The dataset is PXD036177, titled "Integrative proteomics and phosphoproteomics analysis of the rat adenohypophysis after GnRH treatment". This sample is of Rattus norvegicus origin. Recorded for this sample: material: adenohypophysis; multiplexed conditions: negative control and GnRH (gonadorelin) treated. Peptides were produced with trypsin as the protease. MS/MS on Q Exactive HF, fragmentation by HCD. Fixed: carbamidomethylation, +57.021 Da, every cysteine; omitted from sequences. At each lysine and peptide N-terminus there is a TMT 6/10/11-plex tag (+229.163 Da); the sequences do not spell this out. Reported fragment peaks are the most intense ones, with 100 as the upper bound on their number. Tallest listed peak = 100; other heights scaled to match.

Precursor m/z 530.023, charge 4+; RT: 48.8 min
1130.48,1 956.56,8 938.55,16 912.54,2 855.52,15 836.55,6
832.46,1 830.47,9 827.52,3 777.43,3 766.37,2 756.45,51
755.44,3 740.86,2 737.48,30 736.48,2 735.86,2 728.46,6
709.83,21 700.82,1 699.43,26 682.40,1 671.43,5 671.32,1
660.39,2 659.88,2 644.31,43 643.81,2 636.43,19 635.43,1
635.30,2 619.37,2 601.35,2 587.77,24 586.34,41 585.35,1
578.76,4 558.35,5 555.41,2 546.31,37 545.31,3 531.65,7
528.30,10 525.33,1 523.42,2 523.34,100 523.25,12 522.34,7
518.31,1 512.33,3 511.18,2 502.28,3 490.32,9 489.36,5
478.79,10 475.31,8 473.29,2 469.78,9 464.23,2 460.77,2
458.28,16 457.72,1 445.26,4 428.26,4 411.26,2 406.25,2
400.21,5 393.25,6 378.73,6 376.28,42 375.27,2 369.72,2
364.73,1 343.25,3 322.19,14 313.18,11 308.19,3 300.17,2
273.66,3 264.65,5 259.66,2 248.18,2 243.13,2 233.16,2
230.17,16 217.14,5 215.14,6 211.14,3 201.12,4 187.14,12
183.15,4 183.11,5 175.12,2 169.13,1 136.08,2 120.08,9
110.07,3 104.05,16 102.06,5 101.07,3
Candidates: {"IDQLMIEMDGTENK plus a sodium ion in place of a proton (+21.982 Da), site not determined": "90%"}
Observed mass: 2116.063 Da
Peak labels:
y1	376.28
y2	490.32
y3	619.37
y5	777.43
y6++	457.72
y7++	523.25
y8++	587.77
y9++	644.31
y10++	709.83
y11++	766.37
b1	343.25
b2	458.28
b3	586.34
b4	699.43
b5	830.47
y3-H2O	601.35
y8-H2O++	578.76
y9-H2O++	635.30
y10-H2O++	700.82
b4-NH3	682.40
a3	558.35
a4	671.43
internal IEMD(+21.98)	511.18
imm(Q)	101.07
imm(E)	102.06
imm(M)	104.05
intact tag	230.17